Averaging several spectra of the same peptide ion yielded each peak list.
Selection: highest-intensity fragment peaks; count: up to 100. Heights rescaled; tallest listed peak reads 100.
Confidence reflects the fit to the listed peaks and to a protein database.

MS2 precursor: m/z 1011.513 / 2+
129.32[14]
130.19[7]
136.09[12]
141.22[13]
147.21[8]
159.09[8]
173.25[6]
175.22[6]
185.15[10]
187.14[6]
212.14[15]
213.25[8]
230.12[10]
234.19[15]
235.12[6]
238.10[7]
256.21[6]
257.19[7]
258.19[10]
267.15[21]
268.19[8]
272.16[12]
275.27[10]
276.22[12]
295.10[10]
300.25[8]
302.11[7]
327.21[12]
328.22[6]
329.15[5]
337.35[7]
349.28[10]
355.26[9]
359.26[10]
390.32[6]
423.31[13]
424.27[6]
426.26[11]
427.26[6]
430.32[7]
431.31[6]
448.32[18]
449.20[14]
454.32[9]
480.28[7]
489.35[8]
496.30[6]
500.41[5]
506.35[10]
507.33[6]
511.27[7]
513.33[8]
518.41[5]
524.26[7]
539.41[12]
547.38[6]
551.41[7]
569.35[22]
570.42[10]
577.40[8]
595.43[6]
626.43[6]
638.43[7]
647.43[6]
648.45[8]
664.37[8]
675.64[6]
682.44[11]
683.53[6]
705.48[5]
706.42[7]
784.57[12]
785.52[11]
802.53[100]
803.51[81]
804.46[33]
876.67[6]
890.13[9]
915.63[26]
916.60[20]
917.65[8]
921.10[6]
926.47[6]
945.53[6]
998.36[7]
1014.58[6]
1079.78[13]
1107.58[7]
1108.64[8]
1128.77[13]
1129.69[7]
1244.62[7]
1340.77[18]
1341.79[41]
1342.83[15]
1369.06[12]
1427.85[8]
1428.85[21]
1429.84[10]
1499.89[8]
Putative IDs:
- FFQTASPDNVLPGTVVDSK, confident
Intensity explained: 33%
Bonds covered: 16 of 18
Order not shown by the fragments: P7-D8
Matched peaks:
ion	m/z
y1+	147.21
y2+	234.19
a2+	267.15
b2+	295.10
y3+	349.28
b3+	423.31
y4-H2O+	430.32
y4+	448.32
a4+	496.30
b4-H2O+	506.35
b4+	524.26
y5+	547.38
b5-H2O+	577.40
b5+	595.43
y6+	648.45
b6-H2O+	664.37
b6+	682.44
y7+	705.48
y8-H2O+	784.57
y8+	802.53
y9+	915.63
y10+	1014.58
b10+	1107.58
y11+	1128.77
y11+ isotope	1129.69
y13+	1340.77
y14+	1427.85

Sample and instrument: The biological source of the sample is Zea mays. The spectra were recorded with HCD fragmentation. Low-resolution MS/MS; allow 0.5 m/z on fragment masses.